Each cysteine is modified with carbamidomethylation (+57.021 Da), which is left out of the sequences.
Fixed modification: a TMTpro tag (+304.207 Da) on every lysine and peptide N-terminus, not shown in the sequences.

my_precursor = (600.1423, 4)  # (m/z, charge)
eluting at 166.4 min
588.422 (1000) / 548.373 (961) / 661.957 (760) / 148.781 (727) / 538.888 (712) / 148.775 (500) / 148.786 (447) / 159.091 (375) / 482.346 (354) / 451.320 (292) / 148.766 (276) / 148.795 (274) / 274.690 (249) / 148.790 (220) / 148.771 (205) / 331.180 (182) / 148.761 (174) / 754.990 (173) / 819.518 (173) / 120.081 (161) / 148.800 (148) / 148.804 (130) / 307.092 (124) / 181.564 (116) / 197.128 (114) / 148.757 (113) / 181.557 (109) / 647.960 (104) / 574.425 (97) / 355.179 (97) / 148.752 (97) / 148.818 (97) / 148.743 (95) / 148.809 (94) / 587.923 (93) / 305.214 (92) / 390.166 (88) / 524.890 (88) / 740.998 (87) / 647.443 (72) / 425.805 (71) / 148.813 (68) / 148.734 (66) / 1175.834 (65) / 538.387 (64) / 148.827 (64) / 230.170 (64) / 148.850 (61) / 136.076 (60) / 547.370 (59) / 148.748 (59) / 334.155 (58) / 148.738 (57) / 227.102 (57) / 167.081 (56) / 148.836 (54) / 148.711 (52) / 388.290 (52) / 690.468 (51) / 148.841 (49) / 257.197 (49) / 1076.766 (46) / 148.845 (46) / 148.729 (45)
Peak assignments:
451.320	y1 +K
548.373	y2 +P
274.690	y2^2
647.443	y3 +V
425.805	b2^2 +KL
482.346	b3^2 +L
1076.766	b4 +L
538.888	b4^2
1175.834	b5 +V
588.422	b5^2
661.957	b6^2 +F
754.990	b7^2 +W
819.518	b8^2 +E
197.128	internal VP
334.155	internal FW
120.081	immonium F
159.091	immonium W
305.214	whole tag
Candidate: KLLLVFWEIVPK (prob. 0.99)
Molecular formula: C100[13C]21H196N18[15N]6O24
Mass error: +0.8 ppm
Explained intensity: 49%
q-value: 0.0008
Measured neutral mass: 2396.540 Da
Residues whose order the peaks leave open: K1-L2

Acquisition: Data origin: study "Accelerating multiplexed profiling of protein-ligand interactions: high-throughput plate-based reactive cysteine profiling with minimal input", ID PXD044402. The sample was sourced from Homo sapiens. Sample conditions: strain: HEK293T; material: cell lysate; extract: DBIA-labelled cysteine peptides, streptavidin enrichment. Proteins were cut into peptides with trypsin. Fragment spectra were generated by HCD and measured on Orbitrap Eclipse.